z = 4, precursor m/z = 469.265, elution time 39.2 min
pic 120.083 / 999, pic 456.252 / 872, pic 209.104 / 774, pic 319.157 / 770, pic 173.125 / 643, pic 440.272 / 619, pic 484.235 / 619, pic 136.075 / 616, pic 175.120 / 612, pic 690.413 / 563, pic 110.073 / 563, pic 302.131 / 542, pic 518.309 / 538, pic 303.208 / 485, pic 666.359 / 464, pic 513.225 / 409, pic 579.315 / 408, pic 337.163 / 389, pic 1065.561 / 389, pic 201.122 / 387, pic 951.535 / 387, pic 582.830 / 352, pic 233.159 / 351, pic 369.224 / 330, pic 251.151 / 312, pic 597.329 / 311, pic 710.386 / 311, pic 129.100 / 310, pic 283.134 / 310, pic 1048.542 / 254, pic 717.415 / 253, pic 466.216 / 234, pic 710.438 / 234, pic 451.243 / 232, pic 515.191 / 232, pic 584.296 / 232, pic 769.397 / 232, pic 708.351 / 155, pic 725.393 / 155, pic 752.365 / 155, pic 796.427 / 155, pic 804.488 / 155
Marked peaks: {"175.120": "y_1", "303.208": "y_2", "440.272": "y_3", "690.413": "y_5", "951.535": "y_7", "1065.561": "y_8", "582.830": "y_9++", "209.104": "b_2", "337.163": "b_3", "484.235": "b_4", "710.386": "b_6", "1048.542": "y_8-NH3", "319.157": "b_3-H2O", "466.216": "b_4-H2O", "584.296": "b_10-NH3++", "251.151": "int HI", "513.225": "int NFNH", "110.073": "immonium H", "120.083": "immonium F"}
Ranking: {"HAQFLLVNFNHIHKR": "99%"}
Molecular formula: C87H132N28O19
Calculated mass: 1873.0224 Da
Share of listed intensity explained: 54%
Cleavages seen: 10 of 14
From protein: Phosphatidylinositol 4-kinase alpha (Pi4ka, E9Q3L2)
Residues: 970-984
Neutral mass: 1873.031 Da

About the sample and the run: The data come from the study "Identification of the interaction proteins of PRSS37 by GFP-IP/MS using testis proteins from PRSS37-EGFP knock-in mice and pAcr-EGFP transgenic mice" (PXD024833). The sample was obtained from Mus musculus. Recorded for this sample: material: testis; genotype: PRSS37-EGFP knock-in heterozygous; extract: anti-GFP immunoprecipitation. Proteins were digested with trypsin. Acquired on TripleTOF 5600.